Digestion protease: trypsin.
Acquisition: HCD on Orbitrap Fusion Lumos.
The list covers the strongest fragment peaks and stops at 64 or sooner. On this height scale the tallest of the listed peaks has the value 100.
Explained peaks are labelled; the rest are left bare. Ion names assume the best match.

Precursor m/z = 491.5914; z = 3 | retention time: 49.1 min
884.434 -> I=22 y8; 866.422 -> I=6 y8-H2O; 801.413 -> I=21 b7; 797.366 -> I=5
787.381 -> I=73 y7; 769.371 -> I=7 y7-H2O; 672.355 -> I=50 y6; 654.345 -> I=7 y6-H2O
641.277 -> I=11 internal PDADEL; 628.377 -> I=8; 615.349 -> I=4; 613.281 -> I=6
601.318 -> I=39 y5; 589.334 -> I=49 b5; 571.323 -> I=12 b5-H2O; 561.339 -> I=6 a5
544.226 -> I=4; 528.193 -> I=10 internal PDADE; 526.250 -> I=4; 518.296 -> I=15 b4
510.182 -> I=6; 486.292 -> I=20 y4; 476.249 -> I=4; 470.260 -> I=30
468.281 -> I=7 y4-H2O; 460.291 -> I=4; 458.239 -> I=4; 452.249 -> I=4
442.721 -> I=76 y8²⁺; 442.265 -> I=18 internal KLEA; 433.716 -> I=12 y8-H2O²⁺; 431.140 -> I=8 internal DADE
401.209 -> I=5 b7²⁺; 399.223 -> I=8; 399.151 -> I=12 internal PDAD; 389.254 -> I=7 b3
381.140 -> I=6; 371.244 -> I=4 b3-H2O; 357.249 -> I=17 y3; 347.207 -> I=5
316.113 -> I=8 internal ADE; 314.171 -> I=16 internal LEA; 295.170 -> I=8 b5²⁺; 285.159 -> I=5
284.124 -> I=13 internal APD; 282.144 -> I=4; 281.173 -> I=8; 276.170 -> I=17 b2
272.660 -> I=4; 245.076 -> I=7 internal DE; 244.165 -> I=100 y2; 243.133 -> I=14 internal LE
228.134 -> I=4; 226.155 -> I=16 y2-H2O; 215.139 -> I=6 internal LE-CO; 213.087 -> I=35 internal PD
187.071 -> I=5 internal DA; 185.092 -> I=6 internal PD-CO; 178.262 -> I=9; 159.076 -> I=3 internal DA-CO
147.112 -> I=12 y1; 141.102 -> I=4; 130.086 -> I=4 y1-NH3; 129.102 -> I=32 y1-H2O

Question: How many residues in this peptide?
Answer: Number of residues: 13.

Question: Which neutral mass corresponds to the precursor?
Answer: 1471.752 Da, where the mass equals 3 times (m/z − 1.00728).

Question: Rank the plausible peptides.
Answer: {"FKLEAPDADELPK": 0.99}

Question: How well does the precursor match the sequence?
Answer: m/z (calc) = 491.5926; error = -2.4 ppm.

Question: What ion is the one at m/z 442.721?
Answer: Peak at m/z 442.721, assigned y8²⁺: the last 8 residues (PDADELPK), charge 2+.

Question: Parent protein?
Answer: Aconitate hydratase, mitochondrial (ACO2, A0A2I3LLP0, Papio anubis), residues 489 to 501.

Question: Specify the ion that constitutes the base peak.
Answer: You are looking at y2 at m/z 244.165, which corresponds to the last 2 residues (PK), charge 1+.